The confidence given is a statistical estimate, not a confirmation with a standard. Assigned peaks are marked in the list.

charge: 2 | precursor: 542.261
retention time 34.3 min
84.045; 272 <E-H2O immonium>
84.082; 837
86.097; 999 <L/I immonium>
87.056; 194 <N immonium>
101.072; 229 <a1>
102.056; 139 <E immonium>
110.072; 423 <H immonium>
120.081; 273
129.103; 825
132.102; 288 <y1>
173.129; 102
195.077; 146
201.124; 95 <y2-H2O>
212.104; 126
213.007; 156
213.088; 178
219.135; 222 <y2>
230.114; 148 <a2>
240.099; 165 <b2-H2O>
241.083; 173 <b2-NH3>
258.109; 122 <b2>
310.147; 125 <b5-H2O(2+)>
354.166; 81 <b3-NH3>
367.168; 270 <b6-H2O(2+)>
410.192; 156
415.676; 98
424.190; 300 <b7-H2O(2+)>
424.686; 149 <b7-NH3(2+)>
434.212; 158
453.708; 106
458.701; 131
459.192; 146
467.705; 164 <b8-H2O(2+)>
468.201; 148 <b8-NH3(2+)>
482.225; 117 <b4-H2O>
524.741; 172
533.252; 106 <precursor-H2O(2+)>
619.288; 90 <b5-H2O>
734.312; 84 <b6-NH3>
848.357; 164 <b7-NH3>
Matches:
1. QELEHNNSL | highly likely
Matched intensity: 59% | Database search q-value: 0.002

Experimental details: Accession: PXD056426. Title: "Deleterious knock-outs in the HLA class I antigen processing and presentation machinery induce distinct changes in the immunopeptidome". In terms of species, the sample is from Homo sapiens. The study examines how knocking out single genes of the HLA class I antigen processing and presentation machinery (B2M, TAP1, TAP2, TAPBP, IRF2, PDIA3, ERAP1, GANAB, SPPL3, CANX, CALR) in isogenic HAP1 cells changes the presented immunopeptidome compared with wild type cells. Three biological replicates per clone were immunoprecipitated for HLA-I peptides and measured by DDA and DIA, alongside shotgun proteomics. Experimental condition: strain: HAP1; material: cultured cells; extract: HLA class I immunopeptides (W6/32 immunoprecipitation). Undigested sample; no protease applied. MS instrument: Q Exactive HF | fragmentation: HCD.